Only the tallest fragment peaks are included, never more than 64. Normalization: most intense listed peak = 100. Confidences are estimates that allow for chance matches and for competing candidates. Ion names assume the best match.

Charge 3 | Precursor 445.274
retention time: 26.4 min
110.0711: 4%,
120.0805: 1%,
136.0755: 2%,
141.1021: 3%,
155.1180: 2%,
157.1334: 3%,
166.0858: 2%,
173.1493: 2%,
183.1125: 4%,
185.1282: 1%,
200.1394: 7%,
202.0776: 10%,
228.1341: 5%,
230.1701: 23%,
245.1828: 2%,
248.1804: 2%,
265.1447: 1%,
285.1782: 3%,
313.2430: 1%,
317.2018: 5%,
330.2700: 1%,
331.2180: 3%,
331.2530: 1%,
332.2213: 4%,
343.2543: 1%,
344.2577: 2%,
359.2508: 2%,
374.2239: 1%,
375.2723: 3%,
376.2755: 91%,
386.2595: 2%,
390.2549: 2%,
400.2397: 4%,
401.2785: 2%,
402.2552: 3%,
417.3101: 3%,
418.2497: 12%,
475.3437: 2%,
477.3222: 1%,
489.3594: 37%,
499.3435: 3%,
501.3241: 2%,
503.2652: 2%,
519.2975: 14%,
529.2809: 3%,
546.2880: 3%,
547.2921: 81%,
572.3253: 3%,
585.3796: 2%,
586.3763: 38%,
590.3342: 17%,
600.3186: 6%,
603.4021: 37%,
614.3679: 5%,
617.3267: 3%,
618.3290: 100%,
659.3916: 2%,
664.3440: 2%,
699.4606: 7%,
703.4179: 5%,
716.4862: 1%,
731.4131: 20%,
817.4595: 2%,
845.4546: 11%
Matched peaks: 376.2755 (y1 +K[+229.1629]), 489.3594 (y2 +L), 245.1828 (y2 2+), 603.4021 (y3 +N), 716.4862 (y4 +L), 317.2018 (b1 +[+229.1629]-S), 418.2497 (b2 +T), 547.2921 (b3 +E), 618.3290 (b4 +A), 731.4131 (b5 +L), 845.4546 (b6 +N), 359.2508 (y1-NH3), 586.3763 (y3-NH3), 699.4606 (y4-NH3), 400.2397 (b2-H2O), 529.2809 (b3-H2O), 600.3186 (b4-H2O), 390.2549 (a2), 519.2975 (a3), 590.3342 (a4), 703.4179 (a5), 817.4595 (a6), 157.1334 (int. AL-CO), 185.1282 (int. AL), 200.1394 (int. LN-CO), 228.1341 (int. LN), 230.1701 (cleaved tag)
Candidate sequences:
* [+229.1629]-STEALNLK[+229.1629] | confident, 99%
Chemical formula: C53[13C]8H106N12[15N]2O18 | Monoisotopic mass: 1332.8019 Da | Cleavages seen: 7 of 7 | Observed mass: 1332.800 Da | Order not shown by the fragments: none

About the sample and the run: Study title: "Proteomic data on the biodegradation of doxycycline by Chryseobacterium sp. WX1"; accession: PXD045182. The sample was obtained from Chryseobacterium sp. P567. The sample: strain: WX1; material: cells; time: 24 h; medium: doxycycline degradation medium. The enzyme used for digestion was trypsin. MS instrument: Orbitrap Exploris 480 | fragmentation: HCD.